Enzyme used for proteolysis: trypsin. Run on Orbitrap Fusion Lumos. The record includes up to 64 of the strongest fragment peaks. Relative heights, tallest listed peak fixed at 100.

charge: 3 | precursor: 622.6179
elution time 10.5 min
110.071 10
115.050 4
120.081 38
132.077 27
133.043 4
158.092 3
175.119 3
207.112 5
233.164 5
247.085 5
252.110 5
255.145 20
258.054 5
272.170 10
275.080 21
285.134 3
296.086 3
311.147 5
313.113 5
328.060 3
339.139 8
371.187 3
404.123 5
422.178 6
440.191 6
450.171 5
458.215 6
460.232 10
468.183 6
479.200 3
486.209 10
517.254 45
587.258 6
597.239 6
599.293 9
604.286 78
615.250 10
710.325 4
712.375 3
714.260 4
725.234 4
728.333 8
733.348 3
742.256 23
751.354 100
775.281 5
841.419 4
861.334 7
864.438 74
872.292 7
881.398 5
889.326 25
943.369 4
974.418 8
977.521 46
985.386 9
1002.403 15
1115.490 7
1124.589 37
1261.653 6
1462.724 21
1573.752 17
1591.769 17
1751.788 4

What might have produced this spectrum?
NC[+57.0215]ESGGHFIIFSGGMPR [very high]

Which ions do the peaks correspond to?
| m/z | ion |
|---|---|
| 110.071 | immonium H |
| 115.050 | GG internal |
| 120.081 | immonium F |
| 133.043 | immonium C(cam) |
| 158.092 | y1-NH3 |
| 175.119 | y1 |
| 247.085 | a2 |
| 252.110 | GGH internal |
| 255.145 | y2-NH3 |
| 258.054 | b2-NH3 |
| 272.170 | y2 |
| 275.080 | b2 |
| 285.134 | HF internal |
| 339.139 | SGGH internal |
| 404.123 | b3 |
| 460.232 | y4 |
| 517.254 | y5 |
| 587.258 | y6-NH3 |
| 604.286 | y6 |
| 714.260 | a7 |
| 725.234 | b7-NH3 |
| 733.348 | y7-H2O |
| 742.256 | b7 |
| 751.354 | y7 |
| 861.334 | a8 |
| 864.438 | y8 |
| 872.292 | b8-NH3 |
| 889.326 | b8 |
| 974.418 | a9 |
| 977.521 | y9 |
| 985.386 | b9-NH3 |
| 1002.403 | b9 |
| 1115.490 | b10 |
| 1124.589 | y10 |
| 1261.653 | y11 |
| 1462.724 | y14 |
| 1573.752 | y15-H2O |
| 1591.769 | y15 |
| 1751.788 | y16 |

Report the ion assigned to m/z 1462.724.
At m/z 1462.724: y14, corresponding to the last 14 residues (SGGHFIIFSGGMPR), charge 1+.

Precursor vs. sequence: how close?
The deviation from the calculated m/z of 622.6189 is -1.6 ppm.